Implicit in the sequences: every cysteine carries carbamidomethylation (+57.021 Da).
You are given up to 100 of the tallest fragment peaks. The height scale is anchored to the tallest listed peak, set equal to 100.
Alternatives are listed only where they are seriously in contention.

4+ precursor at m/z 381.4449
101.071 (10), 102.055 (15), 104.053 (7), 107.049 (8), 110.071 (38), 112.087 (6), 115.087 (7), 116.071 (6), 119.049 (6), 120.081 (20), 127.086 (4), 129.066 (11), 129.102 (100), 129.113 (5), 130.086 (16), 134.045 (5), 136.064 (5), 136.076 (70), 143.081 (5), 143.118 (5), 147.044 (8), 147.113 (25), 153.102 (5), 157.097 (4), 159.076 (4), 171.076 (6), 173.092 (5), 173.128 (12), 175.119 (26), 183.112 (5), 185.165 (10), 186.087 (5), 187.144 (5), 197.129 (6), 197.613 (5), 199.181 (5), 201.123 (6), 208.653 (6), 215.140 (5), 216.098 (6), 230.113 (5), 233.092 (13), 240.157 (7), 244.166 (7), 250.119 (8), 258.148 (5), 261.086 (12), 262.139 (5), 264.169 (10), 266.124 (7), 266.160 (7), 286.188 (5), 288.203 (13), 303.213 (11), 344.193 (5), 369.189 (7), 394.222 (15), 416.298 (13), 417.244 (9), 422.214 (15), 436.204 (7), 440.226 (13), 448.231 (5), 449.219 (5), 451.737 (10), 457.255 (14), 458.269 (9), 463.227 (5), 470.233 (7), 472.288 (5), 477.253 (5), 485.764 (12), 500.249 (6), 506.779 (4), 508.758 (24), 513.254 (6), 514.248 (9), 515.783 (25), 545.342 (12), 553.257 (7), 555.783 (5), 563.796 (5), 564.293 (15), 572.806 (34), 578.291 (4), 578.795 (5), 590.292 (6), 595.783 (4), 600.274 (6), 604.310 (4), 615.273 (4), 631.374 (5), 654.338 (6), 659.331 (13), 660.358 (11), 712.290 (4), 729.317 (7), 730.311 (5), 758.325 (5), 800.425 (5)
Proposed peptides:
#1 TNYNDRVDEIRK	very strong
Mods: none
Error: -2.0 ppm
Bond coverage: 8 of 11
Order taken from the database: T1-N2, R6-D8
Assigned peaks:
102.06  immonium E
112.09  immonium R-NH3
129.10  y1-H2O
129.11  immonium R
130.09  y1-NH3
136.08  immonium Y
147.11  y1
208.65  y3++
216.10  b2
264.17  y4-H2O++
286.19  y2-NH3
303.21  y2
344.19  y8+++
416.30  y3
458.27  y7++
500.25  internal-RVDE
506.78  y8-H2O++
515.78  y8++
545.34  y4
563.80  y9-H2O++
564.29  y9-NH3++
572.81  y9++
654.34  y10++

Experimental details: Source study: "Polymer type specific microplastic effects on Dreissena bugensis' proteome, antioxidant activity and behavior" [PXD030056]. Sample species: Dreissena rostriformis bugensis. Conditions of this sample: material: digestive gland. The protease used was trypsin. What were the spectra measured on? Q Exactive HF-X.